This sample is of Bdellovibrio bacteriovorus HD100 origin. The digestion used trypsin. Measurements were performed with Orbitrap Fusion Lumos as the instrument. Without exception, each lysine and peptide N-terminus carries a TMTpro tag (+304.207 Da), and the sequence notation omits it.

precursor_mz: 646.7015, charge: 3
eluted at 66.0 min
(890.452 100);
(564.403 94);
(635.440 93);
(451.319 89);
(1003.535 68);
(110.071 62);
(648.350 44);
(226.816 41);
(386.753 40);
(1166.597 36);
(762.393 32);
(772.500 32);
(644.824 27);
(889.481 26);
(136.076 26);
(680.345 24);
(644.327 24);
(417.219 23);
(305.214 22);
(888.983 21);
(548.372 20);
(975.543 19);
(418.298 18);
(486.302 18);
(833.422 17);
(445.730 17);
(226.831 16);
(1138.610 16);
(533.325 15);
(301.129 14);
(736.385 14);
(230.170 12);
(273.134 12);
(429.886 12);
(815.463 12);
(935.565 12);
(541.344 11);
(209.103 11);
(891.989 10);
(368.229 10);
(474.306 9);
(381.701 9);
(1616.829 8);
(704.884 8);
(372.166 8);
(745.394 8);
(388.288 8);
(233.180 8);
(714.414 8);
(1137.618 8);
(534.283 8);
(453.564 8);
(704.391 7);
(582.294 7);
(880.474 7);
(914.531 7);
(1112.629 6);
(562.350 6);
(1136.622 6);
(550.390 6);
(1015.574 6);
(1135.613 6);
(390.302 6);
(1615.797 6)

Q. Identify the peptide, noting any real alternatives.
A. LDDNAGLYHALK (0.99)

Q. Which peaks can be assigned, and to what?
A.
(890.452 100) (b6);
(564.403 94) (y2);
(635.440 93) (y3);
(451.319 89) (y1);
(1003.535 68) (b7);
(110.071 62) (immonium H);
(648.350 44) (b3);
(226.816 41) (n/a);
(386.753 40) (y4(2+));
(1166.597 36) (b8);
(762.393 32) (b4);
(772.500 32) (y4);
(644.824 27) (n/a);
(889.481 26) (n/a);
(136.076 26) (immonium Y);
(680.345 24) (n/a);
(644.327 24) (n/a);
(417.219 23) (n/a);
(305.214 22) (tag ion);
(888.983 21) (n/a);
(548.372 20) (n/a);
(975.543 19) (a7);
(418.298 18) (b1);
(486.302 18) (n/a);
(833.422 17) (n/a);
(445.730 17) (n/a);
(226.831 16) (n/a);
(1138.610 16) (a8);
(533.325 15) (b2);
(301.129 14) (int YH);
(736.385 14) (n/a);
(230.170 12) (n/a);
(273.134 12) (int YH-CO);
(429.886 12) (n/a);
(815.463 12) (n/a);
(935.565 12) (y5);
(541.344 11) (n/a);
(209.103 11) (int HA);
(891.989 10) (n/a);
(368.229 10) (n/a);
(474.306 9) (n/a);
(381.701 9) (n/a);
(1616.829 8) (n/a);
(704.884 8) (n/a);
(372.166 8) (int YHA);
(745.394 8) (n/a);
(388.288 8) (n/a);
(233.180 8) (n/a);
(714.414 8) (n/a);
(1137.618 8) (n/a);
(534.283 8) (n/a);
(453.564 8) (n/a);
(704.391 7) (n/a);
(582.294 7) (n/a);
(880.474 7) (n/a);
(914.531 7) (n/a);
(1112.629 6) (n/a);
(562.350 6) (n/a);
(1136.622 6) (n/a);
(550.390 6) (n/a);
(1015.574 6) (n/a);
(1135.613 6) (n/a);
(390.302 6) (a1);
(1615.797 6) (n/a)

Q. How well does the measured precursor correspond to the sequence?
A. The mass error is -2.1 ppm, as the calculated m/z is 646.7029.

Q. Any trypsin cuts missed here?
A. None were missed.

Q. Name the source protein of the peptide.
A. Deoxyribodipyrimidine photolyase-class I (phr, Q6ML17), residues 15 to 26.

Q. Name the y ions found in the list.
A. y1, y2, y3, y4 and y5.